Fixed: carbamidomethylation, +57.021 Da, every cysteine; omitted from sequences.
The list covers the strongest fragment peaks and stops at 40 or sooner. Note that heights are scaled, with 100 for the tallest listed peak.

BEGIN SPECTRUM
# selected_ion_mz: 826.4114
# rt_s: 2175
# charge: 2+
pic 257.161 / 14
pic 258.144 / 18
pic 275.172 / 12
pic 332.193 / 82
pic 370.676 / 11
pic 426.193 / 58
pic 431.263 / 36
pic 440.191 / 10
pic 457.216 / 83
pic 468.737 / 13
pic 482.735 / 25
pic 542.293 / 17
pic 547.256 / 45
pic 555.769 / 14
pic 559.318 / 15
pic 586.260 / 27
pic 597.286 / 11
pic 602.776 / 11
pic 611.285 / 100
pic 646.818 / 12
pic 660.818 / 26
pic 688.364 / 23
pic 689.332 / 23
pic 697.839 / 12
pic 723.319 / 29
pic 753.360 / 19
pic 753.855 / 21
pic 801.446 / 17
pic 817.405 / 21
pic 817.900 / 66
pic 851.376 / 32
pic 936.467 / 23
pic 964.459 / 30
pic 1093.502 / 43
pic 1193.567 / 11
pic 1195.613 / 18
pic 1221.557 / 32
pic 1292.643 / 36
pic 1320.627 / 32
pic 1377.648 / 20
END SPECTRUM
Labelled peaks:
275.172,y(2)
332.193,y(3)
431.263,y(4)
559.318,y(5)
688.364,y(6)
801.446,y(7)
1195.613,y(10)
457.216,b(4)
586.260,b(5)
723.319,b(6)
851.376,b(7)
426.193,b(7)²⁺
964.459,b(8)
482.735,b(8)²⁺
1093.502,b(9)
547.256,b(9)²⁺
1221.557,b(10)
611.285,b(10)²⁺
1320.627,b(11)
660.818,b(11)²⁺
1377.648,b(12)
689.332,b(12)²⁺
753.360,b(13)²⁺
257.161,y(2)-H2O
258.144,y(2)-NH3
542.293,y(5)-NH3
646.818,y(11)-H2O²⁺
440.191,b(4)-NH3
602.776,b(10)-NH3²⁺
936.467,a(8)
1193.567,a(10)
1292.643,a(11)
817.405,precursor-H2O²⁺
817.900,precursor-NH3²⁺
753.855,b(13)²⁺ 13C
Possible sequences: {"RANDEHQIEQVGQK": "99%"}
Modifications: none; Formula: C67H110N24O25; Error: +0.5 ppm; Explained intensity: 95%; Bond coverage: 10 of 13; Protein's organism: Ruegeria pomeroyi; Residues whose order the peaks leave open: R1-D4

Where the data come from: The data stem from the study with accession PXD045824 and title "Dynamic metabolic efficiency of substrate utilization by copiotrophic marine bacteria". Species listed for the study: Alteromonas macleodii and Ruegeria pomeroyi DSS-3. The sample: strain: DSS-3; material: cells; medium: acetate. Proteins were cut into peptides with trypsin. Instrument | Orbitrap Fusion.